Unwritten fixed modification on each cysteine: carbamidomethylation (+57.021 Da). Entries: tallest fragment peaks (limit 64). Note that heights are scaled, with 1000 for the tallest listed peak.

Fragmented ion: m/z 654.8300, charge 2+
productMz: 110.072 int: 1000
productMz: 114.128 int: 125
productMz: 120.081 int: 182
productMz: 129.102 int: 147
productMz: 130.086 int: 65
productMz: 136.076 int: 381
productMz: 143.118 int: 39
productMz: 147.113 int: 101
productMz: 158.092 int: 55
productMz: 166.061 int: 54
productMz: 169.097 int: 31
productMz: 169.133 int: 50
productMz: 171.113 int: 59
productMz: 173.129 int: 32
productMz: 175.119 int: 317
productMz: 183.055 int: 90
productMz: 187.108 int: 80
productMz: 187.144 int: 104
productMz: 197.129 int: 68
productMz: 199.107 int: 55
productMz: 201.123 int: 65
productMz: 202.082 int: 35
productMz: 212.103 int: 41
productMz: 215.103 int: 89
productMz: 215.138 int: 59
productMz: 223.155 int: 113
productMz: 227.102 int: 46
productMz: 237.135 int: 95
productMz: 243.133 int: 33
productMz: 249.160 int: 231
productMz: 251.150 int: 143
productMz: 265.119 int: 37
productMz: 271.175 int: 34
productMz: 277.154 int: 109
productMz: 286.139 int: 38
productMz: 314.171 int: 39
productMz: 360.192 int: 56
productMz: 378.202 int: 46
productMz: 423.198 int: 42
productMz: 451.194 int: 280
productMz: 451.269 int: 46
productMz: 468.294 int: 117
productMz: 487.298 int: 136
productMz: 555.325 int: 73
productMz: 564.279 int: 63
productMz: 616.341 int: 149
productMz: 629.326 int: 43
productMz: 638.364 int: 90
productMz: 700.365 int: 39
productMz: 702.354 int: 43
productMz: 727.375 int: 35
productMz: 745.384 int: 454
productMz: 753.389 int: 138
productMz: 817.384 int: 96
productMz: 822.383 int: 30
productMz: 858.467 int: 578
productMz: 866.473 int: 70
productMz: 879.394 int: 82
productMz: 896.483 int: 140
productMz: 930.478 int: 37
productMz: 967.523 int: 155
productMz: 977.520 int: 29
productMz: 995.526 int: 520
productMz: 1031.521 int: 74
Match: [Formyl]-ADVHLEEAQIR
Confidence: 80%
Competing matches: none close
Observed mass: 1307.645 Da
Peak annotations: y1 at 175.119, y4 at 487.298, y5 at 616.341, y6 at 745.384, y7 at 858.467, y8 at 995.526, b4 at 451.194, b5 at 564.279, y1-NH3 at 158.092, y2-NH3 at 271.175, y6-H2O at 727.375, y8-H2O at 977.520, a3 at 286.139, a4 at 423.198, int(DV-CO) at 187.108, int(DV) at 215.103, int(LE-CO) at 215.138, int(HL-CO) at 223.155, int(VH) at 237.135, int(LE) at 243.133, int(HL) at 251.150, imm H at 110.072

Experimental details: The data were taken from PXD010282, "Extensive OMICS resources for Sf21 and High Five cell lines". The study's record names Spodoptera frugiperda and Trichoplusia ni. The sample: strain: Sf21; material: cells; extract: tryptic peptides, high pH reversed-phase prefractionated; method: MaxQuant Andromeda peak list, HCD FTMS. Digestion: trypsin. Charge deconvolution was applied to those fragments whose charge was readable.